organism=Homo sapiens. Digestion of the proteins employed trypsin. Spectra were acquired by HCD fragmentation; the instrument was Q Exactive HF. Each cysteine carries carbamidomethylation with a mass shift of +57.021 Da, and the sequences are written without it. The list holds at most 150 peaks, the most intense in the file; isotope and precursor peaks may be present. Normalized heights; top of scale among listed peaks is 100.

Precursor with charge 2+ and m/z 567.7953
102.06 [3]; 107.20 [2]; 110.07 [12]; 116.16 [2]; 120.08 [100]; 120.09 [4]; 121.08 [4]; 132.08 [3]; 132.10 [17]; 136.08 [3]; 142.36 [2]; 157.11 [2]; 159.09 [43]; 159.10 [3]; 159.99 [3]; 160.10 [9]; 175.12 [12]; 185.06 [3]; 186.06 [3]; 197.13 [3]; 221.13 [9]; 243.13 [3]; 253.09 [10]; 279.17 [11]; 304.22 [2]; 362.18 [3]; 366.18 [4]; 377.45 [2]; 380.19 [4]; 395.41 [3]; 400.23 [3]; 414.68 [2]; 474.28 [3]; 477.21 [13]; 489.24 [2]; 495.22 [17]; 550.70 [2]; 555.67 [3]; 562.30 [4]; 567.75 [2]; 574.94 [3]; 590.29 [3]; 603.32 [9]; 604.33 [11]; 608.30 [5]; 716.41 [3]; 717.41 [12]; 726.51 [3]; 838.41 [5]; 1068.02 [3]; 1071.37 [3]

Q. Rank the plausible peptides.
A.
* ELHDIFTFL, confident

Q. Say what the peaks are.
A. 102.06 -> a_1, 110.07 -> H immonium, 120.08 -> F immonium, 121.08 -> F immonium+i, 132.10 -> y_1, 243.13 -> b_2, 253.09 -> int(HD), 279.17 -> y_2, 362.18 -> b_3-H2O, 366.18 -> int(LHD), 380.19 -> b_3, 477.21 -> b_4-H2O, 495.22 -> b_4, 590.29 -> b_5-H2O, 608.30 -> b_5, 838.41 -> b_7-H2O

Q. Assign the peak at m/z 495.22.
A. The signal at m/z 495.22 corresponds to b_4, namely the first 4 residues (ELHD), charge 1+.

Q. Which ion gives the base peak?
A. The signal at m/z 120.08 is annotated F immonium: the immonium ion of phenylalanine.

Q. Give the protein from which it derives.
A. Syntaxin-4 (STX4, Q12846), residues 219 to 227.